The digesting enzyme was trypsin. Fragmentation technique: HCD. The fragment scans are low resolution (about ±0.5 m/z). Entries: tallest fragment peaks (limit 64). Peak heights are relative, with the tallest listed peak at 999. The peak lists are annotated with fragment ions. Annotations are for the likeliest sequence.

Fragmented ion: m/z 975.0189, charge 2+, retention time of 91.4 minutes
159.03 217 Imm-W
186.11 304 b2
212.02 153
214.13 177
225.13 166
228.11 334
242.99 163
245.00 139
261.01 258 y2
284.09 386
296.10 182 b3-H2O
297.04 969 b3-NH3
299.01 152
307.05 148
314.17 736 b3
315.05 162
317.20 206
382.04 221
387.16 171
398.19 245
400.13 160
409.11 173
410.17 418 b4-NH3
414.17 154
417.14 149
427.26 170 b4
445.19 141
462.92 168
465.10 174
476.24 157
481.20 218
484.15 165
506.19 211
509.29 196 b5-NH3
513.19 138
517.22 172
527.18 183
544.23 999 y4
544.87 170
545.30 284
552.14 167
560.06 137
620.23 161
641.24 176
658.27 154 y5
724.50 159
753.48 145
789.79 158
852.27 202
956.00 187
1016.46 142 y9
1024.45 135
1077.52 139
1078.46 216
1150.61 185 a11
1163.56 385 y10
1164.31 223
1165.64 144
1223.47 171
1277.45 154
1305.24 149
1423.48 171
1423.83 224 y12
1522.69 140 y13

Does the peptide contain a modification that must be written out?
Modifications to report: none.

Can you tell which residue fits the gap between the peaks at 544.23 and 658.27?
A residue mass of 114.04, that of asparagine (N), matches the observed gap of 114.04.

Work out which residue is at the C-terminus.
That is lysine (K).

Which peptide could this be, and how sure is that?
QGQIVFIFSSALNPWNK (99%)

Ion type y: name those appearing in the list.
y2, y4, y5, y9, y10, y12 and y13.